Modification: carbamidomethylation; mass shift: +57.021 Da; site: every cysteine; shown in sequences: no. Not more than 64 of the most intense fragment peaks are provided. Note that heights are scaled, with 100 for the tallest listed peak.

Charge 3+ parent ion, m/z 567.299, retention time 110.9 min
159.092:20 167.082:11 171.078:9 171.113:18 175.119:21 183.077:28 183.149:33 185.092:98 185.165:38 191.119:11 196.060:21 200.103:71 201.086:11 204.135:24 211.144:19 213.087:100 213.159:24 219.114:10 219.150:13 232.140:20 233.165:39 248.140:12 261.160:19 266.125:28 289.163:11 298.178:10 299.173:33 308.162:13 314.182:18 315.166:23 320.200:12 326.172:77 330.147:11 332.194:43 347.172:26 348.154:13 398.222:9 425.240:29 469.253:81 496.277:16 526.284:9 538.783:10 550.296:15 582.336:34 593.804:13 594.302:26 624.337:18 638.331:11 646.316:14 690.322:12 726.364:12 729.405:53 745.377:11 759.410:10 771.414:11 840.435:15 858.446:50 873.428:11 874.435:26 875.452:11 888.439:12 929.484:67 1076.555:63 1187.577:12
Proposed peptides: {"DPIVAQFAEFLHQGK": "99%"}
Intensity explained: 82%
Backbone bonds with an ion: 12 of 14
Precursor neutral mass: 1698.875 Da
Residues the ladder does not order: D1-P2, G14-K15
Ion assignments:
159.092 20 ?
167.082 11 ?
171.078 9 ?
171.113 18 internal VA
175.119 21 ?
183.077 28 internal AE-H2O
183.149 33 internal PI-CO
185.092 98 a2
185.165 38 internal IV-CO
191.119 11 internal FA-CO
196.060 21 ?
200.103 71 internal AQ
201.086 11 internal AE
204.135 24 y2
211.144 19 internal PI
213.087 100 b2
213.159 24 internal IV
219.114 10 internal FA
219.150 13 ?
232.140 20 ?
233.165 39 internal FL-CO
248.140 12 ?
261.160 19 internal FL
266.125 28 internal HQ
289.163 11 ?
298.178 10 a3
299.173 33 internal VAQ
308.162 13 b3-H2O
314.182 18 y3-H2O
315.166 23 y3-NH3
320.200 12 ?
326.172 77 b3
330.147 11 internal FAE-H2O
332.194 43 y3
347.172 26 internal AQF
348.154 13 internal FAE
398.222 9 internal FLH
425.240 29 b4
469.253 81 y4
496.277 16 b5
526.284 9 ?
538.783 10 y9++
550.296 15 ?
582.336 34 y5
593.804 13 y10-H2O++
594.302 26 y10-NH3++
624.337 18 b6
638.331 11 y11++
646.316 14 ?
690.322 12 ?
726.364 12 ?
729.405 53 y6
745.377 11 ?
759.410 10 ?
771.414 11 ?
840.435 15 y7-H2O
858.446 50 y7
873.428 11 ?
874.435 26 ?
875.452 11 ?
888.439 12 ?
929.484 67 y8
1076.555 63 y9
1187.577 12 y10-NH3

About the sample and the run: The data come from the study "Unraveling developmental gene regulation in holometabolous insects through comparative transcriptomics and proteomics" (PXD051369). The sample material stems from Bombyx mori. Peptides were generated by digestion with trypsin. Acquisition: HCD on Orbitrap Exploris 480.